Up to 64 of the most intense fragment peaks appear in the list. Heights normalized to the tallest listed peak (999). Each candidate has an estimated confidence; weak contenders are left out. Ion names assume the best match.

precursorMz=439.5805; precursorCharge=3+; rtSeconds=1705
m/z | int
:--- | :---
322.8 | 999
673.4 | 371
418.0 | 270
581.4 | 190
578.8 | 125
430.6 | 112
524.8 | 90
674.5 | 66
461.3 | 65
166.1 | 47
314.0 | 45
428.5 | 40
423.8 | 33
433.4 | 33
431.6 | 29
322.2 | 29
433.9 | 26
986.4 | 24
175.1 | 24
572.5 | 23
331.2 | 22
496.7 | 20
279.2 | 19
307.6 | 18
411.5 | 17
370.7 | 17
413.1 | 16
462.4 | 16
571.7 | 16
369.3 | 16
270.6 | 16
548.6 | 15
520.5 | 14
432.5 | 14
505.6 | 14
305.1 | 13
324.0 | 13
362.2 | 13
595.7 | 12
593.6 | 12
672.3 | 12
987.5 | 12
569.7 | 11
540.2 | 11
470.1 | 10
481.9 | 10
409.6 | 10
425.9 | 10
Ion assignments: 175.1 is y1 | 331.2 is y2 | 166.1 is y2^2 | 322.8 is y5^2 | 461.3 is b2 | 673.4 is b4 | 986.4 is b7 | 433.4 is a2 | 433.9 is p-18^3 | 462.4 is b2 isotope | 674.5 is b4 isotope | 987.5 is b7 isotope
Candidate peptides:
1. (+304.21)-GVPDSPERR	99%
Modified residues: a TMTpro tag on the N-terminus
Monoisotopic mass: 1315.7169 Da
Backbone bonds with an ion: 4 of 8
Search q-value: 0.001
Source protein: Glutamate decarboxylase 1 (Gad1, P48318)
Measured neutral mass: 1315.720 Da
Order taken from the database: G1-V2, P3-D4, S5-E7

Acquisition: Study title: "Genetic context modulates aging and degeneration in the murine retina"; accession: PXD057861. The sample was obtained from Mus musculus. Proteomics part of a multi-omics study of retinal aging across nine genetically diverse mouse strains (C57BL/6J, 129S1/SvImJ, NZO/HlLtJ, WSB/EiJ, CAST/EiJ, PWK/PhJ, NOD/ShiLtJ, A/J, BALB/cJ) at 4, 12 and 18+ months in both sexes. Retinal samples were randomized into TMTpro 16-plex multiplexes with a pooled carrier channel, so each run mixes strains and ages. Conditions of this sample: material: retina; mixed conditions: nine mouse strains at 4, 12 and 18 months, both sexes, plus pooled carrier channel. enzyme=trypsin. The mass spectrometer used was Orbitrap Eclipse, with CID as the fragmentation method. Expect fragment mass errors of up to 0.5 m/z.